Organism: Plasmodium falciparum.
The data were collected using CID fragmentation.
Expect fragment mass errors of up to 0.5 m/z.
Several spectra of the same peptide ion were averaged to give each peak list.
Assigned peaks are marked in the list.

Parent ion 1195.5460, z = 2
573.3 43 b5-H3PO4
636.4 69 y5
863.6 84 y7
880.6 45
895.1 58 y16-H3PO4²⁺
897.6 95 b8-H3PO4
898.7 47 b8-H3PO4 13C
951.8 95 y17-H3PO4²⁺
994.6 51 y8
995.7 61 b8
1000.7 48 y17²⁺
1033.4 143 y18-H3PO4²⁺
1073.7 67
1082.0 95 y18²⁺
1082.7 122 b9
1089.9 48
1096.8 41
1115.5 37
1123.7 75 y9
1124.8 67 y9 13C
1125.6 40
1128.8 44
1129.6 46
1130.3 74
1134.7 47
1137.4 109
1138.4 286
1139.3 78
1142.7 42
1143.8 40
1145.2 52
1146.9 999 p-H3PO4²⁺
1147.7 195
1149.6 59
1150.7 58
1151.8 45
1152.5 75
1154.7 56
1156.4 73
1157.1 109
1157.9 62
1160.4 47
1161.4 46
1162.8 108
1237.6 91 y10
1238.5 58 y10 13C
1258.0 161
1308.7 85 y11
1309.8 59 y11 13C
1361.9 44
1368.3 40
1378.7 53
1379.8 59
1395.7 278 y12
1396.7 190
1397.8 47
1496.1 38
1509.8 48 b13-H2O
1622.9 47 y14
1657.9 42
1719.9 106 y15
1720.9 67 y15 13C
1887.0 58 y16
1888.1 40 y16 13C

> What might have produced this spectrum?
NIYLS(+79.97)PNISANEMNINNFNK
Estimated probability: 0.99

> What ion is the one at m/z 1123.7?
m/z 1123.7 represents y9, namely the last 9 residues (EMNINNFNK), charge 1+.

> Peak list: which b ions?
b8 and b9.

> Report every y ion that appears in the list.
y5, y7, y8, y9, y10, y11, y12, y14, y15, y16, y17 and y18.